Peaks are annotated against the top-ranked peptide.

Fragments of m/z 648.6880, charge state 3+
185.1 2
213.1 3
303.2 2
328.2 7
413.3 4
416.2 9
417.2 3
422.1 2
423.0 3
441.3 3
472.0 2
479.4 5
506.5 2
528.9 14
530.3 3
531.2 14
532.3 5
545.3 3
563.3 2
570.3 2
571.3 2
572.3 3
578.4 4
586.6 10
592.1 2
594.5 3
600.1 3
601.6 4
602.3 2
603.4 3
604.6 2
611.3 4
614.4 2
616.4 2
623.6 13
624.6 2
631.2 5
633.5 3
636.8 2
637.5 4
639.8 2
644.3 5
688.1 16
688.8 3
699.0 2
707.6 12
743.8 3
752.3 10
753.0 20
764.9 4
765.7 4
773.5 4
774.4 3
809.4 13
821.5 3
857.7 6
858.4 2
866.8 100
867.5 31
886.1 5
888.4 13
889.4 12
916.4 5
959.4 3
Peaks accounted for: 866.8: y12^2; 688.1: y9^2; 531.2: y4; 528.9: b7^2; 888.4: y7; 623.6: y8^2; 707.6: b10^2; 752.3: y10^2; 586.6: b8^2; 416.2: y3; 328.2: b3; 532.3: y4 isotope; 644.3: y5; 773.5: y6; 764.9: b11^2; 213.1: b2; 821.5: b12^2; 417.2: y3 isotope; 441.3: b4; 570.3: b5; 303.2: y2
First choice: LVDIEEK(+229.16)DELDLQR
Match confidence: 99%
Formula: C81[13C]4H143N20[15N]O30; Matched intensity: 56%; Bonds covered: 11 of 13; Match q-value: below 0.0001; Stretches of unproven order: L1-V2, Q13-R14

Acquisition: The sample originates from Homo sapiens. Sample conditions: strain: SH-SY5Y; material: cell lysate; extract: streptavidin enrichment of probe-labelled proteins. The peptides come from proteins digested with trypsin. The fragmentation method was CID, and the measurements were made on Orbitrap Fusion Lumos. Fragment tolerance: 0.5 m/z.